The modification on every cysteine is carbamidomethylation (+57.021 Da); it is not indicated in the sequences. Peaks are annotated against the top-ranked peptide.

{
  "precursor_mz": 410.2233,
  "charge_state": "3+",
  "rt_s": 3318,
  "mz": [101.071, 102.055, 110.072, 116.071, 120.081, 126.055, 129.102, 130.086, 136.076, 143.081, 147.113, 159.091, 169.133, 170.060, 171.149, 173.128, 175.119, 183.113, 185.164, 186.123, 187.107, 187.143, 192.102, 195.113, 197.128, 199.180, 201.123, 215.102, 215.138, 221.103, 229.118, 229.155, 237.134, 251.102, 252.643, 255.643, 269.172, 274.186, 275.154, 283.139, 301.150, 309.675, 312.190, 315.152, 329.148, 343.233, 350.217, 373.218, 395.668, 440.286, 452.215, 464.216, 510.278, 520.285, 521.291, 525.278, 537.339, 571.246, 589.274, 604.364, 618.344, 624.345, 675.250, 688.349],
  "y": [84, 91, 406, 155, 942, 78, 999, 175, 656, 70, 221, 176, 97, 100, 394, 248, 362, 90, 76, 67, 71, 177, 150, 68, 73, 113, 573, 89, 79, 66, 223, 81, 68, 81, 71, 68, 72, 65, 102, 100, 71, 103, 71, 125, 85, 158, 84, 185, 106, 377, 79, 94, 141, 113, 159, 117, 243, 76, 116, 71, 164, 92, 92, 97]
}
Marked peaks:
  147.113 y1 +K
  343.233 y3 +PV
  440.286 y4 +P
  537.339 y5 +P
  269.172 y5^2
  186.123 b2 +GK
  301.150 b3 +D
  464.216 b4 +Y
  129.102 y1-18
  130.086 y1-17
  229.155 y2-17
  283.139 b3-18
  136.076 imm Y
Candidate: GKDYLDPPPVK (0.99)
Modified residues: none
Formula: C57H89N13O17
Precursor error: -1.5 ppm
Matched intensity: 30%
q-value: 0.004
Neutral mass: 1227.648 Da
Termini: one end was not made by the enzyme
Residues the ladder does not order: G1-K2, L5-D6, P9-V10

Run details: The sample was taken from Arabidopsis thaliana. Peptides were produced with trypsin as the protease. Fragmentation: HCD; instrument: Q Exactive Plus.